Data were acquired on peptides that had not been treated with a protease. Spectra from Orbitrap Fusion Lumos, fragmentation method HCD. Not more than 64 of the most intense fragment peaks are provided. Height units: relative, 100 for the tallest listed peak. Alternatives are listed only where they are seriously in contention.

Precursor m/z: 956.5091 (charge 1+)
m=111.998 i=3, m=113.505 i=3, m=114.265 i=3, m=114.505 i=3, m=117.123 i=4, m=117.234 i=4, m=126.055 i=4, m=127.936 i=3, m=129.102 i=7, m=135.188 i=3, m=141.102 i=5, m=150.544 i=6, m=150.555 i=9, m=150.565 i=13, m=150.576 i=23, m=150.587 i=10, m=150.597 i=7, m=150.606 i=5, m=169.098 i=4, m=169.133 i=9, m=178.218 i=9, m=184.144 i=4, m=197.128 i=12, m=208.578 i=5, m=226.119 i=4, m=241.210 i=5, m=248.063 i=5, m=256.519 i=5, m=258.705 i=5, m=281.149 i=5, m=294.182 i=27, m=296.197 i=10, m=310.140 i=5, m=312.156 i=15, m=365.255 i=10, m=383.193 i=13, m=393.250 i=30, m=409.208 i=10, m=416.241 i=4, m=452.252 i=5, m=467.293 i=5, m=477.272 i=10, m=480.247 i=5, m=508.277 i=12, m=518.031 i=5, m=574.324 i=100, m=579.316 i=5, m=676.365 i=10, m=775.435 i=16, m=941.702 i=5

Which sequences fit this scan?
APVDPPVVY
How sure: confident, 99%

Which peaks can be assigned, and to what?
141.102 [a2], 169.098 [b2], 281.149 [y2], 294.182 [internal PPV], 296.197 [internal PVV], 310.140 [internal DPP], 312.156 [internal PVD], 383.193 [b4], 393.250 [internal PPVV], 409.208 [internal PVDP], 452.252 [a5], 477.272 [y4], 480.247 [b5], 574.324 [y5], 676.365 [b7], 775.435 [b8]

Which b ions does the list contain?
b2, b4, b5, b7 and b8.